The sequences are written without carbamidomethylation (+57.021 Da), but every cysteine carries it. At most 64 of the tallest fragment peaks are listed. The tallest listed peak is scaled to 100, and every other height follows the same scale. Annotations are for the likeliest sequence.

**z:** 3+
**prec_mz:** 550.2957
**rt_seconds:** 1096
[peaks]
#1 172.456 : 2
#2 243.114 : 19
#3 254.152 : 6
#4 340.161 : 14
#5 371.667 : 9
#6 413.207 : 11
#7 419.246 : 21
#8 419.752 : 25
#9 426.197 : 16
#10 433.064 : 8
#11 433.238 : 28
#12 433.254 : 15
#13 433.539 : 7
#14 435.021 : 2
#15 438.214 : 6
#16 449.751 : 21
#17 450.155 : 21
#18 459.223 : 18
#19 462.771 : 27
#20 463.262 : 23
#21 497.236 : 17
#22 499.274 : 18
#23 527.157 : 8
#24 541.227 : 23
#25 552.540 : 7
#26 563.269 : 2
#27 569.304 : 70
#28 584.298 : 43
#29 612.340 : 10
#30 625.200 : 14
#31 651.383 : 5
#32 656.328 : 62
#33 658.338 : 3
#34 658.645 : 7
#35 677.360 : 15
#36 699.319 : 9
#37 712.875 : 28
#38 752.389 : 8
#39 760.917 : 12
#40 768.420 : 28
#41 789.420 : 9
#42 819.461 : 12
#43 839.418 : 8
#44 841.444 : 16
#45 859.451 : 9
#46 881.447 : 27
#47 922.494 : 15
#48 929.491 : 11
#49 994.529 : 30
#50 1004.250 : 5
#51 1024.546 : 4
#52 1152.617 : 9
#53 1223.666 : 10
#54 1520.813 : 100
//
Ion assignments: y5 (569.30), y6 (656.33), y10 (1024.55), y11 (1152.62), y12 (1223.67), y12^2 (612.34), y15 (1520.81), y15^2 (760.92), b5 (426.20), b6 (497.24), y7-NH3 (752.39)
Peptide call: GAPAEAKPSALSAEPPR
Assignment confidence: 0.80
Competing matches: none of these (0.20)
Precursor neutral mass: 1647.865 Da

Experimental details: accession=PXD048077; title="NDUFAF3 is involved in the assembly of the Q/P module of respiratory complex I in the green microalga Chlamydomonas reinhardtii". Sample species: Chlamydomonas reinhardtii. Sample details: material: purified mitochondria; extract: immunoprecipitation eluate. Protease for the digest: trypsin. Acquisition was done on Q Exactive.